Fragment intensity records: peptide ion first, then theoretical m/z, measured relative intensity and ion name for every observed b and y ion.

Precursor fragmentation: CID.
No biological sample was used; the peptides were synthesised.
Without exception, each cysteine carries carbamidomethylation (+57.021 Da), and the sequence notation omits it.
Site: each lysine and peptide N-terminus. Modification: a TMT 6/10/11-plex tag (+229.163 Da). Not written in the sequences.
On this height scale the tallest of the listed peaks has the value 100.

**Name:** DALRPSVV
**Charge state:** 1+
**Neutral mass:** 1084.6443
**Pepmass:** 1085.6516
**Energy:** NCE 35
'345.197' '2' b1
'401.239' '1' y4
'416.234' '3' b2
'529.318' '5' b3
'670.425' '2' y6
'685.419' '16' b4
'741.462' '100' y7
'869.504' '2' b6
'968.573' '11' b7

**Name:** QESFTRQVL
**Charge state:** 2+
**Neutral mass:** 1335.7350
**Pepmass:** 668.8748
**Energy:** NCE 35
'231.170' '4' y2
'258.169' '1' y4++
'358.229' '30' b1
'359.229' '5' y3
'487.271' '53' b2
'489.764' '100' b6++
'515.330' '9' y4
'553.793' '97' b7++
'574.303' '26' b3
'603.327' '67' b8++
'616.378' '11' y5
'721.372' '48' b4
'763.446' '12' y6
'822.419' '34' b5
'850.478' '72' y7
'978.521' '12' b6
'979.521' '46' y8
'1106.579' '4' b7

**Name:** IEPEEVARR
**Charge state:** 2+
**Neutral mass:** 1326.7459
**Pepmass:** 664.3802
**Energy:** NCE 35
'251.166' '2' y4++
'315.688' '7' y5++
'331.220' '3' y2
'343.254' '13' b1
'402.257' '3' y3
'428.735' '5' y7++
'472.297' '64' b2
'493.257' '5' y8++
'501.326' '16' y4
'569.350' '7' b3
'577.324' '40' b8++
'630.368' '17' y5
'698.392' '25' b4
'827.435' '28' b5
'856.464' '45' y7
'926.503' '11' b6
'985.506' '8' y8
'997.540' '9' b7
'1153.641' '100' b8

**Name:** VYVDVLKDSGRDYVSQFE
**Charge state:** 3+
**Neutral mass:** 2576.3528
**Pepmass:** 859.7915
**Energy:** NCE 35
'329.239' '9' b1
'492.302' '8' b2
'510.219' '3' y4
'550.754' '6' y9++
'591.370' '7' b3
'609.288' '3' y5
'638.407' '7' b7++
'651.784' '2' y11++
'695.921' '100' b8++
'706.397' '59' b4
'739.437' '32' b9++
'767.948' '10' b10++
'772.351' '20' y6
'805.466' '13' b5
'830.412' '63' y12++
'845.998' '5' b11++
'887.378' '5' y7
'903.512' '36' b12++
'918.550' '7' b6
'936.489' '71' y14++
'985.043' '20' b13++
'994.002' '5' y15++
'1034.578' '31' b14++
'1043.479' '7' y8
'1078.094' '2' b15++
'1100.501' '8' y9
'1125.068' '26' y17++
'1187.533' '34' y10
'1215.657' '1' b17++
'1302.560' '5' y11
'1390.835' '3' b8

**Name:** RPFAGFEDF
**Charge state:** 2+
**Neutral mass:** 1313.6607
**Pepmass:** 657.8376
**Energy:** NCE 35
'379.729' '2' b5++
'386.271' '3' b1
'453.263' '4' b6++
'517.785' '19' b7++
'575.298' '100' b8++
'630.393' '1' b3
'701.430' '1' b4
'758.451' '1' b5
'905.519' '2' b6
'929.404' '3' y8
'1034.562' '2' b7

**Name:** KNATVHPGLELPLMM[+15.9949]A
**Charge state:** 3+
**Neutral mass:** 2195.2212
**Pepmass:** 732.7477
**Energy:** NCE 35
'237.090' '3' y2
'351.239' '2' b2++
'368.131' '5' y3
'386.758' '1' b3++
'437.282' '2' b4++
'486.816' '4' b5++
'555.345' '18' b6++
'578.268' '27' y5
'587.428' '5' b1
'603.872' '3' b7++
'612.809' '1' y11++
'632.382' '7' b8++
'662.344' '2' y12++
'688.924' '24' b9++
'691.352' '6' y6
'701.471' '9' b2
'712.867' '13' y13++
'753.446' '20' b10++
'809.988' '100' b11++
'858.514' '3' b12++
'915.056' '48' b13++
'933.478' '1' y8
'972.624' '3' b5
'980.576' '51' b14++
'1087.553' '4' y10
'1109.683' '4' b6

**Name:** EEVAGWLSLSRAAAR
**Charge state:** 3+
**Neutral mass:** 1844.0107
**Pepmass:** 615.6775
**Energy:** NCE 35
'175.119' '5' y1
'246.156' '3' y2
'272.669' '2' y5++
'316.185' '4' y6++
'317.193' '4' y3
'359.213' '20' b1
'372.727' '5' y7++
'388.230' '15' y4
'416.243' '7' y8++
'472.785' '7' y9++
'488.255' '25' b2
'544.331' '11' y5
'565.825' '36' y10++
'587.324' '52' b3
'594.336' '100' y11++
'629.854' '11' y12++
'631.363' '10' y6
'658.361' '35' b4
'679.389' '58' y13++
'715.382' '90' b5
'729.401' '35' b11++
'743.910' '38' y14++
'744.448' '42' y7
'764.920' '16' b12++
'800.438' '61' b13++
'831.480' '7' y8
'835.957' '73' b14++
'901.462' '48' b6
'944.564' '2' y9
'1014.546' '10' b7
'1101.578' '4' b8

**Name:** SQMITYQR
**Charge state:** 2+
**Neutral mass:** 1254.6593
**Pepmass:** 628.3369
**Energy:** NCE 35
'175.119' '1' y1
'284.148' '3' y4++
'303.178' '5' y2
'317.202' '20' b1
'340.690' '75' y5++
'406.210' '2' y6++
'445.261' '36' b2
'466.241' '13' y3
'470.239' '1' y7++
'567.289' '37' y4
'576.301' '75' b3
'680.373' '28' y5
'689.385' '100' b4
'790.433' '100' b5
'811.413' '34' y6
'939.472' '33' y7
'953.496' '38' b6
'1081.555' '68' b7

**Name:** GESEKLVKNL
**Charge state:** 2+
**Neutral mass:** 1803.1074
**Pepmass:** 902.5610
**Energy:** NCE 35
'416.234' '5' b2
'503.266' '2' b3
'551.829' '3' b6++
'586.910' '9' y6++
'601.363' '5' b7++
'603.403' '20' y3
'632.309' '8' b4
'651.431' '2' y7++
'694.948' '16' y8++
'702.471' '11' y4
'759.469' '5' y9++
'779.992' '58' b8++
'815.555' '15' y5
'837.014' '100' b9++
'989.567' '8' b5
'1102.651' '12' b6
'1172.813' '10' y6
'1201.719' '19' b7
'1301.856' '2' y7
'1388.888' '7' y8
'1517.930' '2' y9

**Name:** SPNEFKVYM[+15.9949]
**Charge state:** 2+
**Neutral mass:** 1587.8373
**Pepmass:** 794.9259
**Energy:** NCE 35
'317.202' '19' b1
'329.117' '2' y2
'528.298' '3' b3
'581.337' '31' b6++
'630.871' '68' b7++
'636.828' '8' y8++
'657.341' '17' b4
'712.403' '100' b8++
'804.409' '5' b5
'932.511' '11' y5
'1061.554' '2' y6
'1161.667' '3' b6
'1260.735' '3' b7
'1272.650' '23' y8

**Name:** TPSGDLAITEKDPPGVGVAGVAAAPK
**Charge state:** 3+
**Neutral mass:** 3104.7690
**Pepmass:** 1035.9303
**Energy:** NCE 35
'331.218' '3' b1
'376.276' '3' y1
'473.328' '15' y2
'544.366' '3' y3
'615.403' '3' y4
'686.440' '4' y5
'687.351' '8' b5
'710.430' '13' y14++
'785.508' '1' y6
'786.456' '5' b11++
'800.435' '1' b6
'842.530' '5' y7
'843.969' '100' b12++
'871.472' '3' b7
'913.567' '5' y8
'946.572' '3' y16++
'969.533' '1' b15++
'984.556' '4' b8
'1012.635' '1' y9
'1019.067' '3' b16++
'1047.578' '1' b17++
'1061.617' '2' y18++
'1069.657' '3' y10
'1097.112' '5' b18++
'1132.631' '4' b19++
'1153.678' '1' y20++
'1161.141' '2' b20++
'1210.220' '11' y21++
'1210.676' '5' b21++
'1214.647' '2' b10
'1225.747' '3' y12
'1246.194' '4' b22++
'1281.713' '8' b23++
'1317.231' '12' b24++
'1322.799' '1' y13
'1388.286' '9' y25++
'1419.852' '52' y14
'1686.931' '13' b12

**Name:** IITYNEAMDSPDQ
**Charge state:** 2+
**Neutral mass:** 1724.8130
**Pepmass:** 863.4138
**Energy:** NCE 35
'262.103' '1' y2
'343.254' '5' b1
'359.156' '38' y3
'446.188' '15' y4
'456.338' '7' b2
'557.386' '3' b3
'561.215' '10' y5
'692.256' '14' y6
'720.449' '10' b4
'763.293' '9' y7
'834.492' '23' b5
'892.335' '2' y8
'963.535' '15' b6
'1006.378' '6' y9
'1034.572' '24' b7
'1165.612' '43' b8
'1169.442' '3' y10
'1270.489' '6' y11
'1280.639' '39' b9
'1367.671' '100' b10
'1383.573' '2' y12
'1464.724' '3' b11
'1579.751' '3' b12

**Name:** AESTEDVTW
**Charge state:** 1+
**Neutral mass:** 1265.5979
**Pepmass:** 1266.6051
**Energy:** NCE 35
'430.250' '6' b2
'517.282' '4' b3
'618.330' '4' b4
'747.372' '13' b5
'862.399' '100' b6
'961.468' '59' b7
'1062.515' '38' b8

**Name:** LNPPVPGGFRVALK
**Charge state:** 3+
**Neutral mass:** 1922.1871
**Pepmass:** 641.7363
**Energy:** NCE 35
'188.642' '1' y1++
'343.254' '30' b1
'376.276' '15' y1
'408.287' '3' y5++
'457.297' '65' b2
'489.360' '13' y2
'510.332' '3' y7++
'538.843' '1' y8++
'554.350' '9' b3
'560.397' '16' y3
'587.369' '30' y9++
'636.903' '1' y10++
'651.403' '1' b4
'659.465' '15' y4
'682.406' '2' b11++
'685.430' '22' y11++
'717.925' '3' b12++
'733.956' '100' y12++
'750.471' '27' b5
'774.467' '12' b13++
'790.977' '80' y13++
'847.524' '30' b6
'904.545' '2' b7
'1019.656' '1' y7
'1108.635' '1' b9
'1173.731' '7' y9
'1369.852' '3' y11